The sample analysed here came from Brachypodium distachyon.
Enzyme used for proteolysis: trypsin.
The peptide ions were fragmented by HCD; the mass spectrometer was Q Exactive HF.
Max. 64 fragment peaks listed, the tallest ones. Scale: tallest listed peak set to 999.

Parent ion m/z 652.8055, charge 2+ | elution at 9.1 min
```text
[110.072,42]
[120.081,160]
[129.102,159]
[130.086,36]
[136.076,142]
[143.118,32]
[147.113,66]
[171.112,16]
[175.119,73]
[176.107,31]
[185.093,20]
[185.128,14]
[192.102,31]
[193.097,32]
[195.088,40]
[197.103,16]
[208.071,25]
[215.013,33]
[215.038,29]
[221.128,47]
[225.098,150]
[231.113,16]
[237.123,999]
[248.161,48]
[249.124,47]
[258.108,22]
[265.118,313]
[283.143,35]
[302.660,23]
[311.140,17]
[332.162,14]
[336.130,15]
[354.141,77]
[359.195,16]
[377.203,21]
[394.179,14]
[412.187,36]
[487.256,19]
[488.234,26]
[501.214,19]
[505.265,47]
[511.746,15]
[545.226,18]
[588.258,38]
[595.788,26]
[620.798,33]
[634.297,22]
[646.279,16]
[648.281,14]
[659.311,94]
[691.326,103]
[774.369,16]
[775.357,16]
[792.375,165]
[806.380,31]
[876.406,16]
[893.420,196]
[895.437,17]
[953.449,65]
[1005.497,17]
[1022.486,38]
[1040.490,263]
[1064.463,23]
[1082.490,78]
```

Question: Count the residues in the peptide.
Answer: 11 residues long.

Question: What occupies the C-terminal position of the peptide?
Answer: The residue is lysine (K).

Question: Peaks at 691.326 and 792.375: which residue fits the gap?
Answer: A difference of 101.049 is observed; it matches threonine (T), residue mass 101.048.

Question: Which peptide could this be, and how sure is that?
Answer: TYFTTGEQETK
Chance of being right: 99%

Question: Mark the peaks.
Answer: a2 237.123; b2 265.118; y9 1040.490; y8 893.420; y7 792.375; immonium F 120.081; y1-H2O 129.102; immonium Y 136.076; y6 691.326; y1 147.113; y2 248.161; int. FT 249.124; y4 505.265; int. FT-CO 221.128; y9-H2O 1022.486; y1-NH3 130.086; b3 412.187; int. YF-CO 283.143; y4-NH3 488.234; int. EQ 258.108; y3 377.203; y4-H2O 487.256; int. YF 311.140; y7-H2O 774.369; y3-H2O 359.195; int. FT-H2O 231.113; y9-H2O^2+ 511.746; b3-H2O 394.179
Probably co-isolated: SHEFFPGTNDR [z=2] - y1 175.119; b2 225.098; b3 354.141; b5 648.281; y6 659.311; y7 806.380; y8 953.449; y9 1082.490